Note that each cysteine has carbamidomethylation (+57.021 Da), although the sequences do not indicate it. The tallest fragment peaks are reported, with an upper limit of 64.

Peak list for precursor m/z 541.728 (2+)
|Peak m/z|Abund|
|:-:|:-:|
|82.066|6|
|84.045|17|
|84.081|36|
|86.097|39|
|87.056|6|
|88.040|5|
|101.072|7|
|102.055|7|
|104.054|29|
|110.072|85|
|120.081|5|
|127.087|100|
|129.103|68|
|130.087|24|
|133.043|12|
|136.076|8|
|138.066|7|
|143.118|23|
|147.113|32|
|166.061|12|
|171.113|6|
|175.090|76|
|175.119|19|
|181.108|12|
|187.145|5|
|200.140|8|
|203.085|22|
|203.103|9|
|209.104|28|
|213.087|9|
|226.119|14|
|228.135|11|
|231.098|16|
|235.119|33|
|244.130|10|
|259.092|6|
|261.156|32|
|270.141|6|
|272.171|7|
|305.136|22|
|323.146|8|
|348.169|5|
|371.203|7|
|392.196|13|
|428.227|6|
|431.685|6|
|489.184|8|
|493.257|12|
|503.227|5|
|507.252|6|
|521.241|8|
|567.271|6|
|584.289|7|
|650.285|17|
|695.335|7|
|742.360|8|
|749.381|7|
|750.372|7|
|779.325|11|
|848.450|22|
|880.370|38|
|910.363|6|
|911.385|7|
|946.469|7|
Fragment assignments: y1 147.113, y2 261.156, y3 392.196, y4 521.241, y5 650.285, y6 779.325, y7 880.370, b2 203.085, y1-H2O 129.103, y1-NH3 130.087, y2-NH3 244.130, y4-H2O 503.227, y7-H2O++ 431.685, a2 175.090, int(TEEE) 489.184, E-H2O immonium 84.045, K-NH3 immonium 84.081, N immonium 87.056, E immonium 102.055, M immonium 104.054
Sequence: AMTEEEMNK
Confidence in the match: confident, 99%
PTMs: none | Calculated monoisotopic mass: 1081.4420 Da | Matched intensity: 42% | Cleavages seen: 7 of 8 | Precursor neutral mass: 1081.441 Da

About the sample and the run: Peptides were produced with trypsin as the protease. These are HCD spectra.